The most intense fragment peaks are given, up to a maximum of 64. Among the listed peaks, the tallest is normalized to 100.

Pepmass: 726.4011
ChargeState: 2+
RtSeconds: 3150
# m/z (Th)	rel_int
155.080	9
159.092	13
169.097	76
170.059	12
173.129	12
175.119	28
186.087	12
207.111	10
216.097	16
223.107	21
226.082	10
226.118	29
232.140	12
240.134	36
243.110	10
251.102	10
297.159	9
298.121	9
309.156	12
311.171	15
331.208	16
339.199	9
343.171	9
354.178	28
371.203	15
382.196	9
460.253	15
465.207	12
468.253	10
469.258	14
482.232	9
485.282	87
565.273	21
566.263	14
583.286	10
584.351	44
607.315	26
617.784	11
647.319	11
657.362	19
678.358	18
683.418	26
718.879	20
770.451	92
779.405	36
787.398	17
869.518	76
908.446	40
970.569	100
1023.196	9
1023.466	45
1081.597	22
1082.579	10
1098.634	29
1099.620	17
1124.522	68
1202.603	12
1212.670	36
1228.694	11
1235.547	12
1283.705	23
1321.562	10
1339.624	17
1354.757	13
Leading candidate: PAANQTVSVVPGGVR (0.99)
Modified residues: none
Molecular formula: C62H106N20O20
Error: -1.1 ppm
Backbone bonds with an ion: 11 of 14
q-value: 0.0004
Source protein: DUF4198 domain-containing protein (Rmet_5638, Q1LBH9)
Protein positions: 203-217
Species: Cupriavidus metallidurans
Observed mass: 1450.788 Da
Order taken from the database: P1-A2, P11-G12, G13-V14
Identified fragments: 175.119 y1, 331.208 y3, 485.282 y5, 584.351 y6, 683.418 y7, 770.451 y8, 869.518 y9, 970.569 y10, 1098.634 y11, 1212.670 y12, 1283.705 y13, 169.097 b2, 240.134 b3, 354.178 b4, 482.232 b5, 583.286 b6, 371.203 y4-NH3, 468.253 y5-NH3, 1081.597 y11-NH3, 465.207 b5-NH3, 565.273 b6-H2O, 155.080 int. PG, 186.087 int. AN, 243.110 int. NQ, 311.171 int. VPGG

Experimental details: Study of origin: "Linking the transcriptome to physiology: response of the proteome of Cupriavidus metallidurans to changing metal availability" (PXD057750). Sample species: Cupriavidus metallidurans CH34. Sample conditions: medium: Tris-buffered mineral salt medium with sodium gluconate. Enzymatic digestion was performed using trypsin. These are HCD spectra acquired on Orbitrap Exploris 480.